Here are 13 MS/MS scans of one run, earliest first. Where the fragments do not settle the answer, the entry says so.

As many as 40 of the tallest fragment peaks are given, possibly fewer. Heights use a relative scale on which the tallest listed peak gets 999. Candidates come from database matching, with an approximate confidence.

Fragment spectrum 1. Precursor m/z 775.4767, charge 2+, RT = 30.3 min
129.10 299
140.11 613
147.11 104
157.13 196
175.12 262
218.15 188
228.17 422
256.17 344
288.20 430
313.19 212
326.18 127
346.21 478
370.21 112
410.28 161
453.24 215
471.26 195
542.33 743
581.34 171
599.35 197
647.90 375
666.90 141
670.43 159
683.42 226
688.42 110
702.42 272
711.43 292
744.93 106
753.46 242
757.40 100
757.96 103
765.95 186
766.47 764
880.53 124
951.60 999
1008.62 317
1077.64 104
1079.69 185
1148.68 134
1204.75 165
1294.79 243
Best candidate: K(+56.03)AGGTKPK(+56.03)KPVGAAK (likely, 80%)
Fragment ions:
129.10 299 y1-H2O
140.11 613 ?
147.11 104 y1
157.13 196 a1
175.12 262 ?
218.15 188 y2
228.17 422 a2
256.17 344 b2
288.20 430 ?
313.19 212 b3
326.18 127 ?
346.21 478 y4
370.21 112 b4
410.28 161 internal KPK(+56.03)
453.24 215 b5-H2O
471.26 195 b5
542.33 743 y6
581.34 171 b6-H2O
599.35 197 b6
647.90 375 y13 2+
666.90 141 b13 2+
670.43 159 y7
683.42 226 y14 2+
688.42 110 ?
702.42 272 b14 2+
711.43 292 ?
744.93 106 ?
753.46 242 ?
757.40 100 ?
757.96 103 ?
765.95 186 ?
766.47 764 precursor-H2O 2+
880.53 124 b8
951.60 999 y9
1008.62 317 b9
1077.64 104 ?
1079.69 185 y10
1148.68 134 ?
1204.75 165 b11
1294.79 243 y13

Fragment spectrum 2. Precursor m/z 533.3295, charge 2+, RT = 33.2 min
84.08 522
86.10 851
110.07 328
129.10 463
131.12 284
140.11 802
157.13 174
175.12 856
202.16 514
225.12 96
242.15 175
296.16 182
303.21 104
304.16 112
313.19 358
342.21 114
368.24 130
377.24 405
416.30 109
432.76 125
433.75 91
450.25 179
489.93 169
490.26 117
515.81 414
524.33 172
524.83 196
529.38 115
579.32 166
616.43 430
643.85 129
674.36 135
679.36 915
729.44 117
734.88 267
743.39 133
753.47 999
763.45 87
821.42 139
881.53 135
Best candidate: K(+56.03)QHSLLKR (probable, 90%)
Precursor error: -1.0 ppm
Explained intensity: 49%
Bonds covered: 7 of 7
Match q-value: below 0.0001
Fragment ions:
84.08 522 immonium K-NH3
86.10 851 immonium L/I
110.07 328 immonium H
129.10 463 ?
131.12 284 ?
140.11 802 ?
157.13 174 a1
175.12 856 y1
202.16 514 ?
225.12 96 ?
242.15 175 ?
296.16 182 b2-NH3
303.21 104 y2
304.16 112 ?
313.19 358 b2
342.21 114 ?
368.24 130 y6-H2O 2+
377.24 405 y6 2+
416.30 109 y3
432.76 125 y7-NH3 2+
433.75 91 ?
450.25 179 b3
489.93 169 ?
490.26 117 ?
515.81 414 ?
524.33 172 precursor-H2O 2+
524.83 196 ?
529.38 115 y4
579.32 166 ?
616.43 430 ?
643.85 129 ?
674.36 135 ?
679.36 915 ?
729.44 117 ?
734.88 267 ?
743.39 133 ?
753.47 999 y6
763.45 87 b6
821.42 139 ?
881.53 135 y7

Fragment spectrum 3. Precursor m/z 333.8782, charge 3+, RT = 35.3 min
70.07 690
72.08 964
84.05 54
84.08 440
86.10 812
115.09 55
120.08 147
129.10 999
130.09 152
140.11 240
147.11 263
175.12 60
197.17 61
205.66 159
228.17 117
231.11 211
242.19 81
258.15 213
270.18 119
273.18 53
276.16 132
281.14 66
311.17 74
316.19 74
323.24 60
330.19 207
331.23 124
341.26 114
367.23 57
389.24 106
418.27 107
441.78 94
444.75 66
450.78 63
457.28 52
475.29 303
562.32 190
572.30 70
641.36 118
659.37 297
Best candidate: VKLPSGSK(+56.03)K (probable, 90%)
Precursor error: +0.3 ppm
Explained intensity: 76%
Bonds covered: 8 of 8
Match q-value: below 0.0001
Fragment ions:
70.07 690 immonium P
72.08 964 immonium V
84.05 54 ?
84.08 440 immonium K-NH3
86.10 812 immonium L/I
115.09 55 ?
120.08 147 ?
129.10 999 y1-H2O
130.09 152 y1-NH3
140.11 240 ?
147.11 263 y1
175.12 60 ?
197.17 61 ?
205.66 159 ?
228.17 117 b2
231.11 211 ?
242.19 81 internal KL
258.15 213 ?
270.18 119 ?
273.18 53 ?
276.16 132 ?
281.14 66 ?
311.17 74 ?
316.19 74 ?
323.24 60 b3-H2O
330.19 207 y6 2+
331.23 124 y2
341.26 114 b3
367.23 57 ?
389.24 106 ?
418.27 107 y3
441.78 94 y8-H2O 2+
444.75 66 ?
450.78 63 y8 2+
457.28 52 y4-H2O
475.29 303 y4
562.32 190 y5
572.30 70 ?
641.36 118 y6-H2O
659.37 297 y6

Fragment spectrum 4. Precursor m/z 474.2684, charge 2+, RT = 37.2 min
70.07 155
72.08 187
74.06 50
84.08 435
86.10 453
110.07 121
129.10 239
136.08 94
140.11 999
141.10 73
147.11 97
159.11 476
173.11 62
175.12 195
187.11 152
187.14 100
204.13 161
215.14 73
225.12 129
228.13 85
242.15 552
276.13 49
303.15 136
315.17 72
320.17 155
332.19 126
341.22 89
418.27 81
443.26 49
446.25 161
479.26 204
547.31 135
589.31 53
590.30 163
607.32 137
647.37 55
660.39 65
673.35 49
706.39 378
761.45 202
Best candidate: GK(+56.03)VQFQGK (probable, 90%)
Precursor error: -1.4 ppm
Explained intensity: 43%
Bonds covered: 6 of 7
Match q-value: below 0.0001
Fragment ions:
70.07 155 ?
72.08 187 immonium V
74.06 50 ?
84.08 435 immonium K-NH3
86.10 453 ?
110.07 121 ?
129.10 239 y1-H2O
136.08 94 ?
140.11 999 ?
141.10 73 ?
147.11 97 y1
159.11 476 ?
173.11 62 ?
175.12 195 ?
187.11 152 y2-NH3
187.14 100 ?
204.13 161 y2
215.14 73 ?
225.12 129 b2-NH3
228.13 85 ?
242.15 552 b2
276.13 49 ?
303.15 136 ?
315.17 72 y3-NH3
320.17 155 ?
332.19 126 y3
341.22 89 b3
418.27 81 ?
443.26 49 ?
446.25 161 ?
479.26 204 y4
547.31 135 ?
589.31 53 ?
590.30 163 y5-NH3
607.32 137 y5
647.37 55 ?
660.39 65 ?
673.35 49 ?
706.39 378 y6
761.45 202 ?

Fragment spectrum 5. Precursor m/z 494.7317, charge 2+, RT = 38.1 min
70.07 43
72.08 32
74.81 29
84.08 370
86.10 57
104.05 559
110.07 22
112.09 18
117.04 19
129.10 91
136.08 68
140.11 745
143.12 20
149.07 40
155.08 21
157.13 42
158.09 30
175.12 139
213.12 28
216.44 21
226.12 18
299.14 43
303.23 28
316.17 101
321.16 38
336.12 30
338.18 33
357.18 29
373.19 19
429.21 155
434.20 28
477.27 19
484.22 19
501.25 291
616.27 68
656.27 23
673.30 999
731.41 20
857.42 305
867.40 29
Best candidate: MK(+56.03)GDYYR (probable, 90%)
Precursor error: +0.4 ppm
Explained intensity: 63%
Bonds covered: 6 of 6
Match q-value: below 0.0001
Fragment ions:
70.07 43 ?
72.08 32 ?
74.81 29 ?
84.08 370 ?
86.10 57 ?
104.05 559 immonium M
110.07 22 ?
112.09 18 immonium R-NH3
117.04 19 ?
129.10 91 ?
136.08 68 immonium Y
140.11 745 ?
143.12 20 ?
149.07 40 ?
155.08 21 ?
157.13 42 ?
158.09 30 y1-NH3
175.12 139 y1
213.12 28 ?
216.44 21 ?
226.12 18 ?
299.14 43 b2-NH3
303.23 28 ?
316.17 101 b2
321.16 38 y2-NH3
336.12 30 internal GDY
338.18 33 y2
357.18 29 internal K(+56.03)GD
373.19 19 b3
429.21 155 y6 2+
434.20 28 ?
477.27 19 ?
484.22 19 y3-NH3
501.25 291 y3
616.27 68 y4
656.27 23 y5-NH3
673.30 999 y5
731.41 20 ?
857.42 305 y6
867.40 29 ?

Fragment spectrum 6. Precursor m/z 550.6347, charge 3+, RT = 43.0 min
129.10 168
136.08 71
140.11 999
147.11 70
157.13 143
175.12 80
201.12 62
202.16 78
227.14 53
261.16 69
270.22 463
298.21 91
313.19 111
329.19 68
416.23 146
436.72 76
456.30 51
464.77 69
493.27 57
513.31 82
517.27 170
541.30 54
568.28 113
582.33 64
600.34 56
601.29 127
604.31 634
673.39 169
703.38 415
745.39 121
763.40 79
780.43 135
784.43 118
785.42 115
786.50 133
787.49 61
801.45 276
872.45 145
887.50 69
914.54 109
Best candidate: VTQK(+56.03)SYK(+56.03)VSTSGPR (probable, 85%)
Precursor error: +2.3 ppm
Explained intensity: 34%
Bonds covered: 10 of 13
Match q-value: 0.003
Fragment ions:
129.10 168 ?
136.08 71 immonium Y
140.11 999 ?
147.11 70 ?
157.13 143 ?
175.12 80 y1
201.12 62 b2
202.16 78 ?
227.14 53 ?
261.16 69 ?
270.22 463 ?
298.21 91 ?
313.19 111 ?
329.19 68 y3
416.23 146 y4
436.72 76 ?
456.30 51 ?
464.77 69 ?
493.27 57 ?
513.31 82 b4
517.27 170 y5
541.30 54 ?
568.28 113 ?
582.33 64 b5-H2O
600.34 56 b5
601.29 127 ?
604.31 634 y6
673.39 169 ?
703.38 415 y7
745.39 121 b6-H2O
763.40 79 b6
780.43 135 ?
784.43 118 ?
785.42 115 ?
786.50 133 ?
787.49 61 ?
801.45 276 ?
872.45 145 ?
887.50 69 y8
914.54 109 ?

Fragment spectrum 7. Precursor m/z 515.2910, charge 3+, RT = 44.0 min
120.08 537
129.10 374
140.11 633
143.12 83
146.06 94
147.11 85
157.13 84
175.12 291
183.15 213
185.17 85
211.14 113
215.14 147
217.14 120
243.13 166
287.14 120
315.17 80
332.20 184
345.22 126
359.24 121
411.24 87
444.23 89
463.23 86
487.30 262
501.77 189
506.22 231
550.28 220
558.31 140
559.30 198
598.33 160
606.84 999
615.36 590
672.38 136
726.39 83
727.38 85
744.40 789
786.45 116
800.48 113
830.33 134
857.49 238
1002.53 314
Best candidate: FK(+56.03)PLSDKIQQQR (likely, 80%)
Fragment ions:
120.08 537 immonium F
129.10 374 ?
140.11 633 ?
143.12 83 ?
146.06 94 ?
147.11 85 ?
157.13 84 ?
175.12 291 y1
183.15 213 internal PL-CO
185.17 85 ?
211.14 113 internal PL
215.14 147 ?
217.14 120 ?
243.13 166 ?
287.14 120 ?
315.17 80 b2-NH3
332.20 184 b2
345.22 126 ?
359.24 121 ?
411.24 87 ?
444.23 89 ?
463.23 86 ?
487.30 262 ?
501.77 189 y8 2+
506.22 231 ?
550.28 220 ?
558.31 140 y9 2+
559.30 198 y4
598.33 160 ?
606.84 999 y10 2+
615.36 590 ?
672.38 136 y5
726.39 83 b6-H2O
727.38 85 b6-NH3
744.40 789 b6
786.45 116 ?
800.48 113 y6
830.33 134 ?
857.49 238 ?
1002.53 314 y8

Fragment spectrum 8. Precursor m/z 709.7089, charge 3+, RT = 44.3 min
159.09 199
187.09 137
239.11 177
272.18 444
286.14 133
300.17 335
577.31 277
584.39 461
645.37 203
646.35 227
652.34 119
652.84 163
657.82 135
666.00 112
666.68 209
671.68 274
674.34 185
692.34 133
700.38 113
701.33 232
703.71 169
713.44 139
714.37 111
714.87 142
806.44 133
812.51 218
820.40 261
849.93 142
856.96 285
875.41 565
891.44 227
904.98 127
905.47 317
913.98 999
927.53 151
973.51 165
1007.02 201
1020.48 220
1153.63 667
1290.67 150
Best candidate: LWNTK(+56.03)HHPEDVEPALRK picked at isotope +1 (probable, 90%)
Explained intensity: 66%
Bonds covered: 12 of 16
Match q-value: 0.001
Fragment ions:
159.09 199 immonium W
187.09 137 ?
239.11 177 ?
272.18 444 a2
286.14 133 ?
300.17 335 b2
577.31 277 y10 2+
584.39 461 y5
645.37 203 ?
646.35 227 ?
652.34 119 ?
652.84 163 ?
657.82 135 b10 2+
666.00 112 ?
666.68 209 ?
671.68 274 y16 3+
674.34 185 ?
692.34 133 ?
700.38 113 ?
701.33 232 ?
703.71 169 precursor-NH3 3+
713.44 139 y6
714.37 111 y12 2+
714.87 142 y12 2+ 13C
806.44 133 y13 2+
812.51 218 y7
820.40 261 b13 2+
849.93 142 ?
856.96 285 y14 2+
875.41 565 ?
891.44 227 ?
904.98 127 y15-H2O 2+
905.47 317 y15-NH3 2+
913.98 999 y15 2+
927.53 151 y8
973.51 165 b7
1007.02 201 y16 2+
1020.48 220 ?
1153.63 667 y10
1290.67 150 y11

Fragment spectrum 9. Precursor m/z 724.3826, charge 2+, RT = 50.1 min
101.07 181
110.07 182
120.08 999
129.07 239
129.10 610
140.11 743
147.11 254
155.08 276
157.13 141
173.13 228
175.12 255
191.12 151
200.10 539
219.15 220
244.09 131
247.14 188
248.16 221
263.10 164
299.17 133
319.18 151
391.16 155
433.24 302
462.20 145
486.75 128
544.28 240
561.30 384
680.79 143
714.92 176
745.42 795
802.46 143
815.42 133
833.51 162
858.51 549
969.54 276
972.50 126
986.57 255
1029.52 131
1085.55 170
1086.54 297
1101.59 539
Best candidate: AGAFDQLK(+56.03)QNATK (probable, 90%)
Precursor error: +2.7 ppm
Explained intensity: 62%
Bonds covered: 10 of 12
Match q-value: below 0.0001
Fragment ions:
101.07 181 a2
110.07 182 ?
120.08 999 immonium F
129.07 239 b2
129.10 610 y1-H2O
140.11 743 ?
147.11 254 y1
155.08 276 ?
157.13 141 ?
173.13 228 ?
175.12 255 ?
191.12 151 ?
200.10 539 b3
219.15 220 ?
244.09 131 internal DQ
247.14 188 ?
248.16 221 y2
263.10 164 internal FD
299.17 133 ?
319.18 151 ?
391.16 155 internal FDQ
433.24 302 y4
462.20 145 b5
486.75 128 ?
544.28 240 y5-NH3
561.30 384 y5
680.79 143 ?
714.92 176 ?
745.42 795 y6
802.46 143 ?
815.42 133 ?
833.51 162 ?
858.51 549 y7
969.54 276 y8-NH3
972.50 126 ?
986.57 255 y8
1029.52 131 ?
1085.55 170 ?
1086.54 297 ?
1101.59 539 y9

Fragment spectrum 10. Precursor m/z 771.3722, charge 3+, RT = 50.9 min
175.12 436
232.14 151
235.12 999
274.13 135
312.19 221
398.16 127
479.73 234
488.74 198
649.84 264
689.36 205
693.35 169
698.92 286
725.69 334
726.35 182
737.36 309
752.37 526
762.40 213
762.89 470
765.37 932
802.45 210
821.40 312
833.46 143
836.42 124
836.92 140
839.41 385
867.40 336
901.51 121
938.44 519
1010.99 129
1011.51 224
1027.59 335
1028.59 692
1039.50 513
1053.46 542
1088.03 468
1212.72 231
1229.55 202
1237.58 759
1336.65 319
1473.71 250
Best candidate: HPGSFDVVHVK(+57.02)DANGNSFATR (unlikely, 35%)
Fragment ions:
175.12 436 y1
232.14 151 ?
235.12 999 b2
274.13 135 b3-H2O
312.19 221 ?
398.16 127 ?
479.73 234 b9-H2O 2+
488.74 198 b9 2+
649.84 264 ?
689.36 205 ?
693.35 169 ?
698.92 286 ?
725.69 334 y20 3+
726.35 182 ?
737.36 309 y13 2+
752.37 526 y7
762.40 213 ?
762.89 470 ?
765.37 932 precursor-H2O 3+
802.45 210 ?
821.40 312 b8-H2O
833.46 143 ?
836.42 124 y15 2+
836.92 140 y15 2+ 13C
839.41 385 b8
867.40 336 ?
901.51 121 ?
938.44 519 ?
1010.99 129 y18 2+
1011.51 224 ?
1027.59 335 ?
1028.59 692 ?
1039.50 513 y19 2+
1053.46 542 ?
1088.03 468 y20 2+
1212.72 231 ?
1229.55 202 ?
1237.58 759 y11
1336.65 319 y12
1473.71 250 y13

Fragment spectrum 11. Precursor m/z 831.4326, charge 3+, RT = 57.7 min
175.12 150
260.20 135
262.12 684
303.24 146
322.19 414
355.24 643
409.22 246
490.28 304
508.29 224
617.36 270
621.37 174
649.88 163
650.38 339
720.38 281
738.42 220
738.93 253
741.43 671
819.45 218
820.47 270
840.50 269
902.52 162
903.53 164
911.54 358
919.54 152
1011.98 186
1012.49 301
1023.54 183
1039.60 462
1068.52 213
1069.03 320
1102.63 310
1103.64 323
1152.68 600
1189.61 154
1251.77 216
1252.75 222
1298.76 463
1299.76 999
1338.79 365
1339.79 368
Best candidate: LGK(+56.03)IVDRIDNDGDGFVTTEELK picked at isotope +2 (possible, 40%)
Fragment ions:
175.12 150 ?
260.20 135 y2
262.12 684 ?
303.24 146 ?
322.19 414 ?
355.24 643 b3
409.22 246 ?
490.28 304 ?
508.29 224 ?
617.36 270 ?
621.37 174 ?
649.88 163 ?
650.38 339 ?
720.38 281 y6
738.42 220 ?
738.93 253 ?
741.43 671 ?
819.45 218 y7
820.47 270 ?
840.50 269 ?
902.52 162 ?
903.53 164 ?
911.54 358 ?
919.54 152 ?
1011.98 186 y18 2+
1012.49 301 y18 2+ 13C
1023.54 183 y9
1039.60 462 ?
1068.52 213 y19 2+
1069.03 320 ?
1102.63 310 ?
1103.64 323 ?
1152.68 600 ?
1189.61 154 ?
1251.77 216 ?
1252.75 222 ?
1298.76 463 ?
1299.76 999 ?
1338.79 365 ?
1339.79 368 ?

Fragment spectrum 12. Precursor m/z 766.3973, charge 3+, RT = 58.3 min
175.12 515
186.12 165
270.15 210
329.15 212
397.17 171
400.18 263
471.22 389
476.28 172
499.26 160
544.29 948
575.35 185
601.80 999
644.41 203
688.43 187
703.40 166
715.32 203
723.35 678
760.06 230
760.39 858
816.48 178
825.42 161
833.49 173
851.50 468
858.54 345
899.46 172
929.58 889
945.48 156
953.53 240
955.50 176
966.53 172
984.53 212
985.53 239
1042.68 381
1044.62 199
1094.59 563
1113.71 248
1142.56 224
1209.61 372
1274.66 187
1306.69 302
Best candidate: NLRDRFGIDDQDYLVSLTR picked at isotope +1 (confident, 99%)
Explained intensity: 55%
Bonds covered: 9 of 18
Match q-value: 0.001
Fragment ions:
175.12 515 y1
186.12 165 y3-H2O 2+
270.15 210 ?
329.15 212 ?
397.17 171 ?
400.18 263 ?
471.22 389 ?
476.28 172 y4
499.26 160 b4
544.29 948 b9 2+
575.35 185 y5
601.80 999 b10 2+
644.41 203 ?
688.43 187 y6
703.40 166 ?
715.32 203 ?
723.35 678 b12 2+
760.06 230 precursor-H2O 3+
760.39 858 precursor-NH3 3+
816.48 178 ?
825.42 161 ?
833.49 173 y7-H2O
851.50 468 y7
858.54 345 ?
899.46 172 y15 2+
929.58 889 ?
945.48 156 ?
953.53 240 ?
955.50 176 b8-NH3
966.53 172 y8
984.53 212 ?
985.53 239 ?
1042.68 381 ?
1044.62 199 ?
1094.59 563 y9
1113.71 248 ?
1142.56 224 ?
1209.61 372 y10
1274.66 187 ?
1306.69 302 ?

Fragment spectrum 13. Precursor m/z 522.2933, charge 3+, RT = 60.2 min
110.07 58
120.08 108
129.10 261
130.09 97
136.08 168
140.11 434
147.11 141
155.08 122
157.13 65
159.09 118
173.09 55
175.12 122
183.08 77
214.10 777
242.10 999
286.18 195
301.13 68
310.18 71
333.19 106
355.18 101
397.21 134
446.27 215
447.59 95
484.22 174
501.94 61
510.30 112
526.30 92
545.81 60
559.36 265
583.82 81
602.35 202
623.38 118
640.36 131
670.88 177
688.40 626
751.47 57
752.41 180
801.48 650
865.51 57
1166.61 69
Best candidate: TK(+56.03)IDWNKILSYK (probable, 90%)
Precursor error: -5.1 ppm
Explained intensity: 25%
Bonds covered: 10 of 11
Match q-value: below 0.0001
Fragment ions:
110.07 58 ?
120.08 108 ?
129.10 261 y1-H2O
130.09 97 y1-NH3
136.08 168 immonium Y
140.11 434 ?
147.11 141 y1
155.08 122 ?
157.13 65 ?
159.09 118 immonium W
173.09 55 ?
175.12 122 ?
183.08 77 ?
214.10 777 ?
242.10 999 ?
286.18 195 b2
301.13 68 ?
310.18 71 y2
333.19 106 ?
355.18 101 ?
397.21 134 y3
446.27 215 ?
447.59 95 ?
484.22 174 ?
501.94 61 ?
510.30 112 y4
526.30 92 y8 2+
545.81 60 ?
559.36 265 ?
583.82 81 y9 2+
602.35 202 ?
623.38 118 y5
640.36 131 y10 2+
670.88 177 ?
688.40 626 ?
751.47 57 y6
752.41 180 ?
801.48 650 ?
865.51 57 y7
1166.61 69 y9

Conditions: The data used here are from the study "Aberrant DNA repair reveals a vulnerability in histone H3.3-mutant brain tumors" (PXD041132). Taxon: Homo sapiens. Recorded for this sample: strain: U2OS; material: cells (histone gel bands from total extract). The peptides come from proteins digested with trypsin. Instrument = Q Exactive HF; fragmentation = HCD.